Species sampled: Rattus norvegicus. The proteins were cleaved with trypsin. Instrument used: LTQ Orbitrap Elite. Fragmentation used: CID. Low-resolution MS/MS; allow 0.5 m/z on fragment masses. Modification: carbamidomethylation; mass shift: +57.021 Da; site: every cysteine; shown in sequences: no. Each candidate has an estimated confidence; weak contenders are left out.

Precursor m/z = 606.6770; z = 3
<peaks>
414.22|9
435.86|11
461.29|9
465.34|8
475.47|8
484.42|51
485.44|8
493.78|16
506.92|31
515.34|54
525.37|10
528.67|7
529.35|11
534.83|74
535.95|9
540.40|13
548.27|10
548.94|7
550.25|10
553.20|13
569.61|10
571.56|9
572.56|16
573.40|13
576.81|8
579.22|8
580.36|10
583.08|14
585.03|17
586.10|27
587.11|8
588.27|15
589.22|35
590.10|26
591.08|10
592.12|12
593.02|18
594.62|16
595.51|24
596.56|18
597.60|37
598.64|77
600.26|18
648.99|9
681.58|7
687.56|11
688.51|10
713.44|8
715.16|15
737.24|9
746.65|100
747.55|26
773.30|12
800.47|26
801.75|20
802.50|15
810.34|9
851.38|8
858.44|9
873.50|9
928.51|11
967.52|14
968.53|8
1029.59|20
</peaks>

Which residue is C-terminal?
Arginine (R)

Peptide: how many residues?
17 residues long.

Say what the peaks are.
589.22 is y5, 773.30 is y7, 435.86 is y8 2+, 967.52 is y9, 484.42 is y9 2+, 548.27 is y10 2+, 746.65 is y14 2+, 851.38 is b8, 968.53 is y9 13C

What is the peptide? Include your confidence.
TPQPVSIKPPPSEVVSR
Estimated probability: 95%